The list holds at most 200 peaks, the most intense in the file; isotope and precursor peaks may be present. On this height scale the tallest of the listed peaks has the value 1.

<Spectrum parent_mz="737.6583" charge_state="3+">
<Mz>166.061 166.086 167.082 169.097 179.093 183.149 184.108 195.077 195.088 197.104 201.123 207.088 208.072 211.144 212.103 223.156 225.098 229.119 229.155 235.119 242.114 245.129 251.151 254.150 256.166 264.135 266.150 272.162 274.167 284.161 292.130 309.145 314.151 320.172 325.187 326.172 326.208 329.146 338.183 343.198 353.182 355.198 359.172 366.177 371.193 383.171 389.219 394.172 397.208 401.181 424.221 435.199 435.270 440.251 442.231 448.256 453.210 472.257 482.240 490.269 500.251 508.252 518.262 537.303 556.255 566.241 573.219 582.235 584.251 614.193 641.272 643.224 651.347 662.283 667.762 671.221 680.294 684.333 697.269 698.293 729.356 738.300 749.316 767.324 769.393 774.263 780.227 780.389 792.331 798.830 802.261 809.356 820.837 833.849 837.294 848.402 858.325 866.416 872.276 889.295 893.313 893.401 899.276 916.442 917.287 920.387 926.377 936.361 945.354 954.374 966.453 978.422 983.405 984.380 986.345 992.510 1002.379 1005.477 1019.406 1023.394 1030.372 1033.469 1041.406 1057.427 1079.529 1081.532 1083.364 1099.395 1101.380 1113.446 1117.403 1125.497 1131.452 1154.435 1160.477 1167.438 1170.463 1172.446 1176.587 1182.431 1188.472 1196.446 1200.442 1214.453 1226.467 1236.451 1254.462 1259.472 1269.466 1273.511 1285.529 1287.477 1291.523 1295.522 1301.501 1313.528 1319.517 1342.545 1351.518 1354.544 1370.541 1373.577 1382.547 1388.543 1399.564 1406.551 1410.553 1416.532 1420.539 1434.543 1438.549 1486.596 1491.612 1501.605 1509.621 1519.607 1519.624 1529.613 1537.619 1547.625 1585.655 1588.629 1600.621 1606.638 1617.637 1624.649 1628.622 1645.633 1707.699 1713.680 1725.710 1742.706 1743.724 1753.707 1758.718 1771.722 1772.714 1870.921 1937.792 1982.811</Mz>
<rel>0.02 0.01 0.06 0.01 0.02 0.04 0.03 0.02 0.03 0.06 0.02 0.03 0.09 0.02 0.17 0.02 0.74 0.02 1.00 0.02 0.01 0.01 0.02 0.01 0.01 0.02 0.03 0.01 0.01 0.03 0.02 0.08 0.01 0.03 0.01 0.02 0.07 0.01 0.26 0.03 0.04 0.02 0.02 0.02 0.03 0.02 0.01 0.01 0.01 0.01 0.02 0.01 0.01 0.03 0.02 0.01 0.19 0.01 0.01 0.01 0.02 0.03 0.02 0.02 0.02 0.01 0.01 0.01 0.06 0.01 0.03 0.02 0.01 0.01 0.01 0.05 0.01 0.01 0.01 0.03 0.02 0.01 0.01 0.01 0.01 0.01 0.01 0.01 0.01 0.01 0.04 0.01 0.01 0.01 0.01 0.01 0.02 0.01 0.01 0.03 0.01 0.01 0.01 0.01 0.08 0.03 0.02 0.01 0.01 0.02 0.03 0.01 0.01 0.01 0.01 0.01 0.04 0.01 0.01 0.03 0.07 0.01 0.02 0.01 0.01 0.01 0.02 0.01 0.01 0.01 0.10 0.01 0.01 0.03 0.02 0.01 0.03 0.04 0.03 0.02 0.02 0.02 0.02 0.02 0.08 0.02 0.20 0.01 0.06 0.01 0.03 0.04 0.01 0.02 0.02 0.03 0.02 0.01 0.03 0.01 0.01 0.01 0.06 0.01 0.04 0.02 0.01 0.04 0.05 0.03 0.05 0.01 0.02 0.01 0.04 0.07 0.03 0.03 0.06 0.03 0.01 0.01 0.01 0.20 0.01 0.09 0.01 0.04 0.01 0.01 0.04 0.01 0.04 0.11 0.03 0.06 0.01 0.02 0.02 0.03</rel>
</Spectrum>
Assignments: 184.108 is int(PN-CO) | 197.104 is a(2) | 201.123 is int(ID-CO) | 207.088 is b(2)-H2O | 211.144 is y(2)-H2O | 212.103 is int(PN) | 223.156 is int(HI-CO) | 225.098 is b(2) | 229.119 is int(ID) | 229.155 is y(2) | 235.119 is int(HP) | 245.129 is int(FP) | 251.151 is int(HI) | 266.150 is int(PSV-H2O) | 284.161 is int(PSV) | 320.172 is b(3)-H2O | 325.187 is y(3)-H2O | 326.172 is y(3)-NH3 | 338.183 is b(3) | 343.198 is y(3) | 359.172 is int(FPN) | 366.177 is int(HID) | 371.193 is int(PSVS) | 435.199 is b(4)-H2O | 440.251 is y(4) | 453.210 is b(4) | 518.262 is int(PSVSF) | 556.255 is a(5) | 566.241 is b(5)-H2O | 584.251 is b(5) | 641.272 is b(6) | 698.293 is b(7) | 858.325 is b(8) | 945.354 is b(9) | 983.405 is b(19)-NH3^2 | 1002.379 is b(10) | 1099.395 is b(11)-H2O | 1117.403 is b(11) | 1226.467 is a(12) | 1236.451 is b(12)-H2O | 1254.462 is b(12) | 1351.518 is b(13) | 1410.553 is a(14) | 1420.539 is b(14)-H2O | 1438.549 is b(14) | 1509.621 is a(15) | 1519.607 is b(15)-H2O | 1537.619 is b(15) | 1606.638 is b(16)-H2O | 1624.649 is b(16) | 1743.724 is a(17) | 1753.707 is b(17)-H2O | 1771.722 is b(17) | 1772.714 is b(17)+i | 1982.811 is b(19)
Leading candidate: SHIDMGGC(cam)SGDHPSVSFPNPL - 99%
Mods: carbamidomethylation on C8
Precursor error: +0.4 ppm
Intensity explained: 61%
Bond coverage: 18 of 20
Protein's organism: Caenorhabditis elegans

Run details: The sample under study is from Caenorhabditis elegans. The sample: strain: syp-4::ha(ie29); gfp::cosa-1(meIs8); genotype: HA-tagged SYP-4, GFP-tagged COSA-1; material: meiotic nuclei from germline; time: young adult (48 hours after L1); medium: peptone-enriched nematode growth medium with E. coli OP50; treatment: bait: anti-HA antibody (SYP-4::HA); extract: anti-HA immunoprecipitation, in-gel digestion. Digestion enzyme: chymotrypsin.